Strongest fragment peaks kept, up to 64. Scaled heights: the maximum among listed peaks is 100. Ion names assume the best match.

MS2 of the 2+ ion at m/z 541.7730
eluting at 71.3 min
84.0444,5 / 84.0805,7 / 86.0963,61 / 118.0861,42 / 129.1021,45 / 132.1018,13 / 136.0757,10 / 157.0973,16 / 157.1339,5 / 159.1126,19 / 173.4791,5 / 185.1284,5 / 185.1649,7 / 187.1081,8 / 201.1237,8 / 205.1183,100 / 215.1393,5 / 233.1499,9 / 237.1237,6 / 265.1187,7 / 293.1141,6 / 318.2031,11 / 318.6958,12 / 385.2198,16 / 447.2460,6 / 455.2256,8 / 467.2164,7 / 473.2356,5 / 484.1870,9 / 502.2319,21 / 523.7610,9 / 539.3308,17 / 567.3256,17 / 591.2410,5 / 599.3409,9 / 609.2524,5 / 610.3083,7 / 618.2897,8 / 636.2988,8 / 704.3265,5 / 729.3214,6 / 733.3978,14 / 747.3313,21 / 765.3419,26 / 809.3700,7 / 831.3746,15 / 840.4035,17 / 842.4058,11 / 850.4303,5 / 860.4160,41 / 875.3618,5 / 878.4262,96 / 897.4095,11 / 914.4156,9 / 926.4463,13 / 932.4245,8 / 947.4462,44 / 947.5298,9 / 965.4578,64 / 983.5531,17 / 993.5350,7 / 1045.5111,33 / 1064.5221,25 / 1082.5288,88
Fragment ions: 118.0861 y1 +V, 205.1183 y2 +S, 318.2031 y3 +I, 447.2460 y4 +E, 610.3083 y5 +Y, 926.4463 y9, 157.0973 b2 +GV, 473.2356 b6, 636.2988 b7 +Y, 765.3419 b8 +E, 878.4262 b9 +I, 965.4578 b10 +S, 187.1081 y2-H2O, 455.2256 b6-H2O, 618.2897 b7-H2O, 747.3313 b8-H2O, 860.4160 b9-H2O, 947.4462 b10-H2O, 129.1021 a2, 850.4303 a9, 201.1237 IS internal, 237.1237 TY-CO internal, 265.1187 TY internal, 293.1141 YE internal, 84.0444 immonium E-H2O, 86.0963 immonium L/I, 136.0757 immonium Y
Leading candidate: GVGGTTYEISV
Assignment confidence: 99%
Modified residues: none
Elemental formula: C47H75N11O18
Matched intensity: 58%
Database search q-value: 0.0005
Measured neutral mass: 1081.531 Da

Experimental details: Sample: Homo sapiens. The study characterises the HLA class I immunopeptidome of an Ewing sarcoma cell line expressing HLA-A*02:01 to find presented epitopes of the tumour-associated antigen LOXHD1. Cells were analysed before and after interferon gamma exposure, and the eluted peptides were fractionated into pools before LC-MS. Sample details: run type: fraction series; strain: SK-N-MC expressing HLA-A*02:01; material: cells; health: Ewing sarcoma; treatment: untreated; extract: HLA class I peptides (bb7.2 immunoprecipitation); fraction: 9. Digestion: none; peptides measured without protease treatment. The instrument was Orbitrap Fusion.